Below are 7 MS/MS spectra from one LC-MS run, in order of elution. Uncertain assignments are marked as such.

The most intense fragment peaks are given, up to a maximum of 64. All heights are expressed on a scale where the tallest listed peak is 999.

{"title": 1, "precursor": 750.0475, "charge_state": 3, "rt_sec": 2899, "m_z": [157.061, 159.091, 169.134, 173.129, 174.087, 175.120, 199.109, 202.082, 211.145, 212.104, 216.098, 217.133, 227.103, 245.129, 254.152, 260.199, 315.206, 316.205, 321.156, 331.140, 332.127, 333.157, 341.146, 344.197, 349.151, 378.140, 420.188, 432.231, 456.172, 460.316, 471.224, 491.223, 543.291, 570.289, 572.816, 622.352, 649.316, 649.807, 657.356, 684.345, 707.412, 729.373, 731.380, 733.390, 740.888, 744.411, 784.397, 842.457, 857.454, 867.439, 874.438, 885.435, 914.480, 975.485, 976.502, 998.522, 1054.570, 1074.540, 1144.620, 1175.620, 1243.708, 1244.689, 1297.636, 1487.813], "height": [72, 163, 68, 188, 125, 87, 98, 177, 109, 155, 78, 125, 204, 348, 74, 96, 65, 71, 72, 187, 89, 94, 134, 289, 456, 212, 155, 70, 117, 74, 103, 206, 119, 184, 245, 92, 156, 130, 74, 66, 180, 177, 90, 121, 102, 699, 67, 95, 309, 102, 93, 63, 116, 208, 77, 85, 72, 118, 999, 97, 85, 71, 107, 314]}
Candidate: NSFANPEPFVPNEKTDVTIK picked at isotope +1
Conf.: strong
Molecular formula: C101H155N25O33
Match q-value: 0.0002
Neutral mass: 2247.121 Da (M+1 peak)
Explained peaks:
y2: 260.20
y4: 460.32
y10: 1144.62
y10 2+: 572.82
y11: 1243.71
y11 2+: 622.35
y13: 1487.81
y13 2+: 744.41
y15 2+: 857.45
y16 2+: 914.48
b2: 202.08
b3: 349.15
b4: 420.19
b3-H2O: 331.14
b3-NH3: 332.13
a2: 174.09
a3: 321.16
int PE-CO: 199.11
int NP: 212.10
int PF-CO: 217.13
int PE: 227.10
int PF: 245.13
int FAN: 333.16
int NPE: 341.15
int PFV: 344.20
int PEPF: 471.22
int PEPFV: 570.29

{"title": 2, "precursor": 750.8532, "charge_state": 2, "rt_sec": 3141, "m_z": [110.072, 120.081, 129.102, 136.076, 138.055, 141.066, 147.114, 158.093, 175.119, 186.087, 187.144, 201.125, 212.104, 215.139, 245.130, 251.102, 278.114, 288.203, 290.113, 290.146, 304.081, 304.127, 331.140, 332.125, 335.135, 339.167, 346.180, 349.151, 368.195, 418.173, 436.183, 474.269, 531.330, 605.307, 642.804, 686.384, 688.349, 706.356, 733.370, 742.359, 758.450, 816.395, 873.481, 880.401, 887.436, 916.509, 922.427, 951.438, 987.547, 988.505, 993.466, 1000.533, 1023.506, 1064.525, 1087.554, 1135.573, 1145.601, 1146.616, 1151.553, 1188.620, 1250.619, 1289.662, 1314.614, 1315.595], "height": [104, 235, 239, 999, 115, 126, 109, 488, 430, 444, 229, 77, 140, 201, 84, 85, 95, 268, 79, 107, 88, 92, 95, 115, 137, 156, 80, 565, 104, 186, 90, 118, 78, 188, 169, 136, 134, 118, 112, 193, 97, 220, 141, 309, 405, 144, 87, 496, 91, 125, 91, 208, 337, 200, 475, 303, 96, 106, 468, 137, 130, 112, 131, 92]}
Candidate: NAYSLAQM[+15.9949]MGELR picked at isotope +1
Conf.: very strong
Molecular formula: C62H102N18O21S2
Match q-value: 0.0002
Neutral mass: 1499.692 Da (M+1 peak)
Explained peaks:
y1: 175.12
y2: 288.20
y4: 474.27
y5: 605.31
y7: 880.40
y8: 951.44
y9: 1064.53
y10: 1151.55
y11: 1314.61
b2: 186.09
b3: 349.15
b4: 436.18
y6-CH4SO: 688.35
y8-CH4SO: 887.44
y10-CH4SO: 1087.55
y11-CH4SO: 1250.62
b3-H2O: 331.14
b3-NH3: 332.13
b4-H2O: 418.17
a2: 158.09
int SL: 201.13
int YS: 251.10
Imm-Y: 136.08

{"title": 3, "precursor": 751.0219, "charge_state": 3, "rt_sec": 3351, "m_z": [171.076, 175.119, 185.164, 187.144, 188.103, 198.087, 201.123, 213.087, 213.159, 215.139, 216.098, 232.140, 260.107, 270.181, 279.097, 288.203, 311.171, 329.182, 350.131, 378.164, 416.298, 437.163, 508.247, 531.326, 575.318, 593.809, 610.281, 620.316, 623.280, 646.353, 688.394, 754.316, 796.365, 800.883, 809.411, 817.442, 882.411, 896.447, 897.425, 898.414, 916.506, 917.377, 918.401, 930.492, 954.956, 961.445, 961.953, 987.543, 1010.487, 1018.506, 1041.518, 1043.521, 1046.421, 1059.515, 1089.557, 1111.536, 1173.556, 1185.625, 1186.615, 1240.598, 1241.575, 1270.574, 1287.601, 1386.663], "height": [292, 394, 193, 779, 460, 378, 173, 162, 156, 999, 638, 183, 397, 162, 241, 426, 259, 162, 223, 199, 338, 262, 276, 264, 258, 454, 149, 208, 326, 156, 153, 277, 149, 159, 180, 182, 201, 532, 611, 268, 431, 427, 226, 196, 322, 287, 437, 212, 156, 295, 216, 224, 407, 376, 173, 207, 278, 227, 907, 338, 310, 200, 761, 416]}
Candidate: NTLSAYDVVNNYSYDDLRK picked at isotope +1
Conf.: strong
Molecular formula: C98H148N26O35
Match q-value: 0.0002
Neutral mass: 2250.044 Da (M+1 peak)
Explained peaks:
y3: 416.30
y4: 531.33
y5: 646.35
y6: 809.41
y7: 896.45
y8: 1059.52
y9: 1173.56
y10: 1287.60
y11: 1386.66
y13 2+: 800.88
y14 2+: 882.41
y16 2+: 961.45
b2: 216.10
b3: 329.18
y10-NH3: 1270.57
b2-H2O: 198.09
b3-H2O: 311.17
a2: 188.10
int YDV: 378.16
y16 2+ isotope: 961.95

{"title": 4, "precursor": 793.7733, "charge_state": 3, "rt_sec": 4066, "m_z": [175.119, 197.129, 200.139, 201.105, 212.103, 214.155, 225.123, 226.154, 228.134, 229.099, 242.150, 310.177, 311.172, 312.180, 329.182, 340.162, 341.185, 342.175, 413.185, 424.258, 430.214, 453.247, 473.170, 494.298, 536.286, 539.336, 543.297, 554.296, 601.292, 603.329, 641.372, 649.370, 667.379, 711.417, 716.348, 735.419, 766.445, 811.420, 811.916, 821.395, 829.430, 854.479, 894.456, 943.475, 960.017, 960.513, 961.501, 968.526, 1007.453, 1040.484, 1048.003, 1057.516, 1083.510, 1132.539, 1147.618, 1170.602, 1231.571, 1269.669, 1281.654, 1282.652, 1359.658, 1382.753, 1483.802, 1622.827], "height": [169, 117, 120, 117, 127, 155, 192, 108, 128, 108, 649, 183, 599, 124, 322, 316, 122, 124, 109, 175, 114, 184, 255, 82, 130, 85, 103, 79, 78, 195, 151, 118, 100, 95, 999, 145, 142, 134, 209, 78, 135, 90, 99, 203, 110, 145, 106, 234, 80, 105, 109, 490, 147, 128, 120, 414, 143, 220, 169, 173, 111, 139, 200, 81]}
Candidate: LQSIPNQLTLVINNLPSGYHR picked at isotope +2
Conf.: very strong
Molecular formula: C106H173N31O31
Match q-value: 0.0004
Neutral mass: 2378.298 Da (M+2 peak)
Explained peaks:
y1: 175.12
y2: 312.18
y6: 716.35
y7: 829.43
y8: 943.48
y9: 1057.52
y10: 1170.60
y11: 1269.67
y12: 1382.75
y13: 1483.80
y17 2+: 968.53
b2: 242.15
b3: 329.18
y7-H2O: 811.42
y9-NH3: 1040.48
y17-NH3 2+: 960.02
b2-NH3: 225.12
b3-H2O: 311.17
b4-H2O: 424.26
a2: 214.16
int IN-CO: 200.14
int PN: 212.10
int IN: 228.13
int PNQ: 340.16
int INN: 342.18
int IPNQ: 453.25
int PNQLT: 554.30
int PNQLTL: 667.38
y17-NH3 2+ isotope: 960.51

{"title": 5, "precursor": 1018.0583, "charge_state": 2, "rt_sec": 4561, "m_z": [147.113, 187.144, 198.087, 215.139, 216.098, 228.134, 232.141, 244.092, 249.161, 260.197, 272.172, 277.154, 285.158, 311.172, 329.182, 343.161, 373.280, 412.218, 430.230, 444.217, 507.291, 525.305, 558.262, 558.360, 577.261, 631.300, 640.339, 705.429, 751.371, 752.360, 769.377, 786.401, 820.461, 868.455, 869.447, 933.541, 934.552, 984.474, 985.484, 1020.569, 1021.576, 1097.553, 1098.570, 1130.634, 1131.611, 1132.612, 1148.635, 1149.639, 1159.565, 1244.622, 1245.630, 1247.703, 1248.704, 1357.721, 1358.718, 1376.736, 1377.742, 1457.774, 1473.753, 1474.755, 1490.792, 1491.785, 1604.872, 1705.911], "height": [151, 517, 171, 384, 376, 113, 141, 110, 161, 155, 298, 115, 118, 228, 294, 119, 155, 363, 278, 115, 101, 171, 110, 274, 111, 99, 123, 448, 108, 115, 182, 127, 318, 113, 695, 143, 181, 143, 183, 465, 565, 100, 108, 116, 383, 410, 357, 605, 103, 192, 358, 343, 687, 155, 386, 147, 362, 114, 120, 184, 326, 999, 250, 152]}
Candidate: TLNTLNEVQSLDFGQLLK picked at isotope +2
Conf.: very strong
Molecular formula: C90H149N23O30
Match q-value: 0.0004
Neutral mass: 2034.102 Da (M+2 peak)
Explained peaks:
y1: 147.11
y2: 260.20
y3: 373.28
y5: 558.36
y6: 705.43
y7: 820.46
y8: 933.54
y9: 1020.57
y10: 1148.64
y11: 1247.70
y12: 1376.74
y13: 1490.79
b2: 215.14
b3: 329.18
b4: 430.23
b7: 786.40
y10-NH3: 1131.61
y13-NH3: 1473.75
b3-H2O: 311.17
b4-H2O: 412.22
b5-H2O: 525.31
b7-NH3: 769.38
a2: 187.14
int NT-H2O: 198.09
int NT: 216.10
int LN: 228.13
int NE: 244.09
int NEV: 343.16
y8 isotope: 934.55
y9 isotope: 1021.58
y10-NH3 isotope: 1132.61
y10 isotope: 1149.64
y11 isotope: 1248.70
y12 isotope: 1377.74
y13-NH3 isotope: 1474.76
y13 isotope: 1491.79

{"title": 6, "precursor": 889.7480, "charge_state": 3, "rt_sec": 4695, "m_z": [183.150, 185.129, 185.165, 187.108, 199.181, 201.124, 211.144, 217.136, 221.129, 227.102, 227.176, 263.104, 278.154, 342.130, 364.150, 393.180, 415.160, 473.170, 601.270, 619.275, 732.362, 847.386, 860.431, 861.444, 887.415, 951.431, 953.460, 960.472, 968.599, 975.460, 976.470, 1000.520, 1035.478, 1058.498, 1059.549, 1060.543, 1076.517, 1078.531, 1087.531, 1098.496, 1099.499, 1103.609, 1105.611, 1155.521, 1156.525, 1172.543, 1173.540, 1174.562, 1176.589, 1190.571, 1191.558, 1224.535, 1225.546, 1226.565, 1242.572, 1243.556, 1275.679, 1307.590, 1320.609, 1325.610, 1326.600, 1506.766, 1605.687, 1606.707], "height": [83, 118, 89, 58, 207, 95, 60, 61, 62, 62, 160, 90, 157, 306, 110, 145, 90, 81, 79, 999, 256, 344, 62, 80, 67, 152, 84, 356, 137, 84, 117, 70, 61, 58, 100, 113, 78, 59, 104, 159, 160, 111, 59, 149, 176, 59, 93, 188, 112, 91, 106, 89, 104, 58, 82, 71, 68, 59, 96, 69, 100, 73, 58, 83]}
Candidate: AIVWHDDNFGSTFDVIDIPEDMK picked at isotope +3
Conf.: very strong
Molecular formula: C120H174N28O39S
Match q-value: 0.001
Neutral mass: 2666.222 Da (M+3 peak)
Explained peaks:
y2: 278.15
y3: 393.18
y5: 619.28
y6: 732.36
y7: 847.39
y8: 960.47
y9: 1059.55
y10: 1174.56
b2: 185.13
b8: 951.43
b9: 1098.50
b10: 1155.52
b14: 1605.69
y5-H2O: 601.27
b11-H2O: 1224.54
int IP-CO: 183.15
int IP: 211.14
int PE: 227.10
int FD: 263.10
int PED: 342.13
int TFD: 364.15
int PEDM: 473.17
y9 isotope: 1060.54
b9 isotope: 1099.50
b10 isotope: 1156.53
b11-H2O isotope: 1225.55

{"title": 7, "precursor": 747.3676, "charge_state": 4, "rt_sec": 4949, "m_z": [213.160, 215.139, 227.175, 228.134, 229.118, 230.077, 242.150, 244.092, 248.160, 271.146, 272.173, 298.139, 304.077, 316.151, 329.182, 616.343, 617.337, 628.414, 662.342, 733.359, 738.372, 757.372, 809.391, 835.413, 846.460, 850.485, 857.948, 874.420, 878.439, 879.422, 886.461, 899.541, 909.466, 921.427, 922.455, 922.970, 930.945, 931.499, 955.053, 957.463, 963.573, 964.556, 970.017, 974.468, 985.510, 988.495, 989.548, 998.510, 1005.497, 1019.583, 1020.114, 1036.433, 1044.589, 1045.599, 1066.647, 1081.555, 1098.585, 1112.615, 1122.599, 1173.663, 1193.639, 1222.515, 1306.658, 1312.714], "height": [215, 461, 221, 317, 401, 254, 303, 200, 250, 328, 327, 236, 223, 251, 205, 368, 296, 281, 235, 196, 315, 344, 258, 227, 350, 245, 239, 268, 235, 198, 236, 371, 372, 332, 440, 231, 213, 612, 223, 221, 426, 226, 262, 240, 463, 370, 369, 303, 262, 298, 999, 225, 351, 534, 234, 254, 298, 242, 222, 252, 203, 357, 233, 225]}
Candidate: unknown
Neutral mass: 2985.441 Da

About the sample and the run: The sample under study is from Maribacter sp. MAR_2009_72. The study asks how particle-associated Maribacter strains degrade laminarin without a canonical polysaccharide utilization locus. Maribacter sp. MAR_2009_72 was grown on limiting casamino acids alone or with added laminarin, glucose or galactose, in triplicate cultures, and whole-cell proteomes were compared. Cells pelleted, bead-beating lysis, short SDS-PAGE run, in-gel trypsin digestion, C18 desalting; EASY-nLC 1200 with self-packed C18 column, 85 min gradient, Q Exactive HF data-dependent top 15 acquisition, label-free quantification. Sample details: strain: MAR_2009_72 (DSM 29384); material: cells; medium: HaHa_100V with 0.3 g/L casamino acids; treatment: galactose; dose: 2 g/L; time: harvest at OD600 0.25. Protein digestion was performed with trypsin. For these measurements the instrument was Q Exactive HF and fragmentation was done by HCD.